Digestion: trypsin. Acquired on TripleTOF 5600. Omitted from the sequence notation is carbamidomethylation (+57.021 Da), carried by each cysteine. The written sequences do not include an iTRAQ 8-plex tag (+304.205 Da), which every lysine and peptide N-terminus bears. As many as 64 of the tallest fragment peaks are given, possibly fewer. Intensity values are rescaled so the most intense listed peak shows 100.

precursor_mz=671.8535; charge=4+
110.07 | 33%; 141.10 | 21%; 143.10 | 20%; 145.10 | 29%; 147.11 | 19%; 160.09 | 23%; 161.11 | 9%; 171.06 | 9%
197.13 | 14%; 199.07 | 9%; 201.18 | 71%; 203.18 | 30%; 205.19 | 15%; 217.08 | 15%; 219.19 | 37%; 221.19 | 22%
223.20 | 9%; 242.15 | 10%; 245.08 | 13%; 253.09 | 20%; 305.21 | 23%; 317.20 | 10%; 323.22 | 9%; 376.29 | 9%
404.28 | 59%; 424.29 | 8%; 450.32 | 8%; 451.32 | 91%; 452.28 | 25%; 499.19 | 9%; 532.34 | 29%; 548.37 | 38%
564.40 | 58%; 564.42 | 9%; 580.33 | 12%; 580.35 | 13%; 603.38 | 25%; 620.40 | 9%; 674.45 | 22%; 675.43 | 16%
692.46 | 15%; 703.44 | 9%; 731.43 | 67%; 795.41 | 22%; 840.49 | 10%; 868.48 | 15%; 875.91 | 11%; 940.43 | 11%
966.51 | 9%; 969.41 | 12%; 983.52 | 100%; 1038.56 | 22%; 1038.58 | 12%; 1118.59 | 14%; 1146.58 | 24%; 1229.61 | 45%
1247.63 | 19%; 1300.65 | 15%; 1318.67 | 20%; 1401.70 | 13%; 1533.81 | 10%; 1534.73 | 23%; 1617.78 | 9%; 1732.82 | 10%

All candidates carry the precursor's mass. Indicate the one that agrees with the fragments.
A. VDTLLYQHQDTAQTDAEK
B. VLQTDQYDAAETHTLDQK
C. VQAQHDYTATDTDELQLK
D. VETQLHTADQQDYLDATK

Candidate C.

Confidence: near certain, 99%
Peak identities:
110.07  Imm-H
242.15  int(LQ)
245.08  int(DE)
305.21  cleaved tag
376.29  a1+
404.28  b1+
451.32  y1+
532.34  b2+
564.40  y2+
603.38  b3+
674.45  y3-H2O+
675.43  y3-NH3+
692.46  y3+
703.44  a4+
731.43  b4+
840.49  a5+
868.48  b5+
875.91  b13++
940.43  b14++
983.52  b6+
1118.59  a7+
1146.58  b7+
1229.61  b8-H2O+
1247.63  b8+
1300.65  b9-H2O+
1318.67  b9+
1401.70  b10-H2O+
1534.73  b11+
1617.78  b12-H2O+